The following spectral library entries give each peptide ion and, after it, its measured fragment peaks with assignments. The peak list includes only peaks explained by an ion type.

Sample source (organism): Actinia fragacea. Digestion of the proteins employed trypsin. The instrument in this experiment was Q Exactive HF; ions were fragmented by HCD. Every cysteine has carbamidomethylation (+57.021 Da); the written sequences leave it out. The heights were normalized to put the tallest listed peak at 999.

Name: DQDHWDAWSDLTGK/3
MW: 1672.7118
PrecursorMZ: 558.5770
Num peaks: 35
101.071 67 imm(Q)
110.071 91 imm(H)
129.102 168 y1-H2O
130.086 71 y1-NH3
147.112 145 y1
159.091 999 imm(W)
186.122 57 y2-H2O
187.070 36 int(DA)
201.122 112 y4-NH3²⁺
203.065 43 int(SD)
204.133 232 y2
215.138 38 int(LT)
227.065 44 b2-NH3
229.117 60 int(DL)
244.092 70 b2
253.092 83 int(DH)
305.180 252 y3
316.149 55 int(SDL)
395.190 121 y7-NH3²⁺
418.264 175 y4
439.170 50 int(DHW)
468.182 54 a4
496.174 120 b4
533.290 172 y5
554.197 71 int(DHWD)
602.310 41 y6-H2O
620.321 731 y6
654.260 40 a5
682.251 75 b5
797.279 299 b6
806.400 149 y7
840.320 84 a7
851.292 39 b7-NH3
868.317 411 b7
877.437 48 y8
Confidence: secure, 99%

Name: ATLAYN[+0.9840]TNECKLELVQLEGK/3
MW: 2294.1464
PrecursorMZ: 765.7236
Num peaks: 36
101.072 383 imm(Q)
102.055 217 imm(E)
129.103 737 y1-H2O
133.043 215 imm(C(cam))
136.076 765 imm(Y)
145.097 523 a2
147.113 414 y1
155.082 340 b2-H2O
157.134 487 int(LA-CO)
173.092 598 b2
185.128 356 int(LA)
187.071 237 int(EG)
187.108 205 y2-NH3
187.144 288 int(TL-CO)
204.135 528 y2
215.139 313 int(TL)
228.134 268 int(VQ)
242.150 278 int(QL)
268.166 983 b3-H2O
286.176 449 b3
315.166 238 y3-H2O
333.176 343 y3
357.212 270 b4
446.261 375 y4
557.291 167 y5-NH3
574.317 319 y5
673.380 308 y6
830.933 476 y14²⁺
888.449 432 y15²⁺
915.508 296 y8
969.974 999 y16²⁺
996.976 223 y17-NH3²⁺
1005.495 771 y17²⁺
1028.600 188 y9
1062.030 311 y18²⁺
1156.677 170 y10
Confidence: probable, 95%

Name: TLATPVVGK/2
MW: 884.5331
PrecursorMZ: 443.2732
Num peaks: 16
129.102 274 y1-H2O
130.086 106 y1-NH3
147.112 208 y1
187.143 999 a2
197.128 116 b2-H2O
204.133 60 y2
215.138 220 b2
286.175 41 b3
296.196 64 int(PVV)
298.175 29 int(TPV)
303.201 154 y3
369.212 66 b4-H2O
499.321 263 y5
600.369 78 y6
653.394 61 y7-H2O
671.405 291 y7
Confidence: secure, 99%

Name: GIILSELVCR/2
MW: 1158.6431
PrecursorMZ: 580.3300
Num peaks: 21
143.117 306 a2
171.112 262 b2
173.128 111 int(LS-CO)
175.118 179 y1
183.112 54 int(LS-H2O)
199.180 165 int(II-CO)
201.122 685 int(LS)
227.175 72 int(II)
260.105 40 int(VC)
284.196 407 b3
318.122 68 y2-NH3
330.164 43 y5-NH3²⁺
335.148 73 y2
434.216 129 y3
547.299 208 y4
676.341 248 y5
745.359 29 y6-H2O
763.372 999 y6
858.443 33 y7-H2O
876.456 705 y7
989.540 213 y8
Confidence: secure, 99%

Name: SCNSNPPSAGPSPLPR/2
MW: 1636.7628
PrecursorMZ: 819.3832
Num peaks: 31
175.118 17 y1
202.081 51 int(NS)
248.069 164 b2
272.170 77 y2
275.079 21 int(CN)
298.113 17 int(NSN-H2O)
316.123 27 int(NSN)
344.100 24 b3-H2O
353.180 21 int(PPSA)
362.111 54 b3
431.132 61 b4-H2O
449.142 52 b4
482.304 48 y4
489.767 38 y10²⁺
538.295 511 y11²⁺
545.173 53 b5-H2O
546.155 54 b5-NH3
563.184 30 b5
666.389 73 y6
723.410 171 y7
794.449 65 y8
881.481 42 y9
915.354 20 b9
978.532 224 y10
1057.571 20 y11-H2O
1058.560 26 y11-NH3
1075.583 999 y11
1172.600 18 y12-NH3
1189.627 91 y12
1276.658 70 y13
1390.700 46 y14
Confidence: secure, 99%